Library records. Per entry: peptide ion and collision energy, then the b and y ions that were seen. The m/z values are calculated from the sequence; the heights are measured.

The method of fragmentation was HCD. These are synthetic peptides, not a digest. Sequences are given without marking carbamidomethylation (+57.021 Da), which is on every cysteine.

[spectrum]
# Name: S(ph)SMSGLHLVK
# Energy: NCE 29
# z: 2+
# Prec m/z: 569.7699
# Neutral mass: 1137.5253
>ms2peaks
147.113=0.25 <y1> | 246.181=0.14 <y2> | 255.038=0.06 <b2> | 359.265=0.09 <y3> | 377.235=0.04 <y7 2+>
386.078=0.07 <b3> | 442.755=0.11 <y8 2+> | 486.271=0.04 <y9 2+> | 496.324=0.13 <y4> | 609.408=0.05 <y5>
666.430=0.25 <y6> | 753.462=1.00 <y7> | 780.275=0.02 <b7> | 884.502=0.13 <y8> | 893.359=0.03 <b8>
971.534=0.04 <y9> | 992.427=0.03 <b9>

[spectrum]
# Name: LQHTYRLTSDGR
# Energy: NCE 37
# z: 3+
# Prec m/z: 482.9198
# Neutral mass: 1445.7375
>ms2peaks
175.119=0.08 <y1> | 232.140=1.00 <y2> | 242.150=0.05 <b2> | 347.167=0.03 <y3> | 379.209=0.03 <b3>
402.720=0.03 <y7 2+> | 434.199=0.08 <y4> | 484.251=0.14 <y8 2+> | 534.775=0.41 <y9 2+> | 603.305=0.41 <y10 2+>
648.331=0.11 <y6> | 667.334=0.09 <y11 2+>

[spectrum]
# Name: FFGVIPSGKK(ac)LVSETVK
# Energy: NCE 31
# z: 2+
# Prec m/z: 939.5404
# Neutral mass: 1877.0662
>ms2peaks
147.113=0.05 <y1> | 246.181=0.02 <y2> | 295.144=0.16 <b2> | 347.229=0.04 <y3> | 352.166=0.41 <b3>
451.234=0.31 <b4> | 563.304=0.07 <y5> | 564.318=0.05 <b5> | 609.359=0.04 <y11 2+> | 657.885=0.33 <y12 2+>
658.392=0.06 <b12 2+> | 662.372=0.05 <y6> | 714.427=0.13 <y13 2+> | 775.456=0.07 <y7> | 792.472=0.05 <y15 2+>
866.006=0.03 <y16 2+> | 945.562=0.06 <y8> | 1130.678=0.05 <y10> | 1217.710=0.05 <y11> | 1314.763=1.00 <y12>
1315.777=0.19 <b12> | 1427.847=0.12 <y13> | 1583.937=0.02 <y15>

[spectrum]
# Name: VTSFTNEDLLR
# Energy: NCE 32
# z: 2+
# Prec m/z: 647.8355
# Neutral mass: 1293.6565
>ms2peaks
175.119=0.18 <y1> | 201.123=0.31 <b2> | 288.155=0.02 <b3> | 288.203=0.10 <y2> | 401.287=0.23 <y3>
430.727=0.03 <y7 2+> | 504.261=0.05 <y8 2+> | 516.314=0.20 <y4> | 598.301=0.01 <y10 2+> | 645.357=0.20 <y5>
759.400=0.48 <y6> | 860.447=0.97 <y7> | 1007.516=0.40 <y8> | 1094.548=1.00 <y9> | 1195.595=0.20 <y10>

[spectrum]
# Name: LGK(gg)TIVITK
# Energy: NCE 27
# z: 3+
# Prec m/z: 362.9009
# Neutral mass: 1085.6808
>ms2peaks
147.113=0.37 <y1> | 171.113=0.11 <b2> | 230.660=0.08 <y4 2+> | 248.160=1.00 <y2> | 361.245=0.67 <y3>
413.251=0.09 <b3> | 458.795=0.06 <y7 2+> | 460.313=0.63 <y4> | 487.306=0.04 <y8 2+> | 514.298=0.20 <b4>
573.397=0.13 <y5> | 627.382=0.19 <b5> | 674.445=0.15 <y6> | 726.451=0.05 <b6>

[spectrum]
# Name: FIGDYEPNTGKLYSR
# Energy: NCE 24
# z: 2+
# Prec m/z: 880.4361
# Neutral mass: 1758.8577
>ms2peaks
261.160=0.10 <b2> | 262.151=0.06 <y2> | 318.181=0.04 <b3> | 425.214=0.09 <y3> | 433.208=0.16 <b4>
518.283=0.15 <y9 2+> | 538.298=0.10 <y4> | 596.271=0.08 <b5> | 664.336=0.20 <y11 2+> | 721.849=0.04 <y12 2+>
723.415=0.07 <y6> | 725.314=0.19 <b6> | 750.360=0.58 <y13 2+> | 806.902=0.14 <y14 2+> | 824.462=0.03 <y7>
1035.558=1.00 <y9> | 1164.601=0.27 <y10> | 1222.574=0.04 <b11> | 1327.664=0.12 <y11> | 1498.721=0.04 <b13>
1499.713=0.26 <y13>

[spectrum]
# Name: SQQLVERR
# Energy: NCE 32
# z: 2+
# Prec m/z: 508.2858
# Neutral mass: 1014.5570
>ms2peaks
175.119=1.00 <y1> | 216.098=0.53 <b2> | 331.220=0.38 <y2> | 344.156=0.28 <b3> | 400.741=0.15 <y6 2+>
457.241=0.21 <b4> | 460.263=0.07 <y3> | 464.770=0.09 <y7 2+> | 556.309=0.07 <b5> | 559.331=0.14 <y4>
672.415=0.13 <y5> | 685.352=0.05 <b6> | 800.474=0.16 <y6> | 841.453=0.17 <b7>

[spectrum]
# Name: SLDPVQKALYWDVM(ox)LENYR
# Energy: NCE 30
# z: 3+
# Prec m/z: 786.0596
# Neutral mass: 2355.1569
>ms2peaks
175.119=0.21 <y1> | 201.123=0.69 <b2> | 316.150=0.50 <b3> | 338.182=0.19 <y2> | 413.203=0.02 <b4>
420.235=0.03 <b8 2+> | 421.197=0.13 <y6 2+> | 452.225=0.46 <y3> | 470.731=0.09 <y7 2+> | 476.777=0.02 <b9 2+>
512.271=0.04 <b5> | 558.308=0.02 <b10 2+> | 581.268=0.69 <y4> | 621.285=0.04 <y9 2+> | 640.330=0.13 <b6>
651.348=0.09 <b11 2+> | 694.352=1.00 <y5> | 708.862=0.04 <b12 2+> | 758.396=0.08 <b13 2+> | 768.425=0.11 <b7>
839.462=0.34 <b8> | 841.387=0.96 <y6> | 858.924=0.03 <y13 2+> | 922.954=0.03 <y14 2+> | 940.456=0.50 <y7>
952.546=0.45 <b9> | 972.488=0.04 <y15 2+> | 1021.014=0.30 <y16 2+> | 1055.483=0.68 <y8> | 1078.528=0.09 <y17 2+>
1115.609=0.34 <b10> | 1241.562=0.31 <y9> | 1301.689=0.03 <b11> | 1404.625=0.18 <y10> | 1416.716=0.09 <b12>
1517.709=0.08 <y11> | 1588.746=0.04 <y12>

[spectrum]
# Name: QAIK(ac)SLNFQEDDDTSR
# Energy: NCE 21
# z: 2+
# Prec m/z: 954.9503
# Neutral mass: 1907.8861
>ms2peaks
175.119=0.03 <y1> | 200.103=0.11 <b2> | 262.151=0.05 <y2> | 313.187=0.35 <b3> | 363.199=0.13 <y3>
478.226=0.15 <y4> | 483.293=0.29 <b4> | 570.325=0.09 <b5> | 593.253=0.16 <y5> | 683.409=0.12 <b6>
708.279=0.26 <y6> | 797.452=0.11 <b7> | 798.860=0.46 <y13 2+> | 837.322=0.49 <y7> | 855.402=0.46 <y14 2+>
890.921=0.04 <y15 2+> | 944.520=0.12 <b8> | 965.381=0.58 <y8> | 1072.579=0.11 <b9> | 1112.449=0.62 <y9>
1201.621=0.03 <b10> | 1226.492=0.86 <y10> | 1316.648=0.04 <b11> | 1339.576=0.34 <y11> | 1426.608=1.00 <y12>
1546.702=0.04 <b13> | 1596.714=0.32 <y13> | 1709.798=0.03 <y14>

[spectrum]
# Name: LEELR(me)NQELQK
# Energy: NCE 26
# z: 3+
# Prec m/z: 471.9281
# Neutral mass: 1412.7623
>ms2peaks
147.113=0.04 <y1> | 243.134=0.14 <b2> | 275.171=0.02 <y2> | 372.177=0.01 <b3> | 388.255=0.03 <y3>
449.243=0.01 <b7 2+> | 465.262=0.03 <y7 2+> | 513.764=0.02 <b8 2+> | 517.298=0.01 <y4> | 521.804=0.15 <y8 2+>
586.325=1.00 <y9 2+> | 650.846=0.92 <y10 2+> | 759.400=0.01 <y6> | 897.479=0.04 <b7> | 1026.521=0.04 <b8>

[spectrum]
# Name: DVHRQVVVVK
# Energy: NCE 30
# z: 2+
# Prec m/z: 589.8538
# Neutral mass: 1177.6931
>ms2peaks
147.113=0.56 <y1> | 246.181=0.45 <y2> | 318.664=0.05 <b5 2+> | 345.250=0.15 <y3> | 352.162=0.04 <b3>
368.198=0.48 <b6 2+> | 417.733=1.00 <b7 2+> | 444.318=0.05 <y4> | 467.267=0.91 <b8 2+> | 482.806=0.11 <y8 2+>
516.801=0.18 <b9 2+> | 532.340=0.23 <y9 2+> | 636.321=0.07 <b5> | 735.390=0.18 <b6> | 834.458=0.41 <b7>
933.526=0.79 <b8> | 1032.595=0.41 <b9>

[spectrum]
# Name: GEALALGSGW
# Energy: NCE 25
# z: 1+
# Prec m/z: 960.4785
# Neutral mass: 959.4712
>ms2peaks
187.071=0.02 <b2> | 205.097=0.03 <y1> | 258.108=0.20 <b3> | 262.119=0.05 <y2> | 349.151=0.08 <y3>
371.193=0.21 <b4> | 406.172=0.13 <y4> | 442.230=0.78 <b5> | 519.256=1.00 <y5> | 555.314=0.98 <b6>
590.293=0.58 <y6> | 612.335=0.41 <b7> | 699.367=0.51 <b8> | 703.377=0.14 <y7> | 756.389=0.34 <b9>
774.414=0.10 <y8>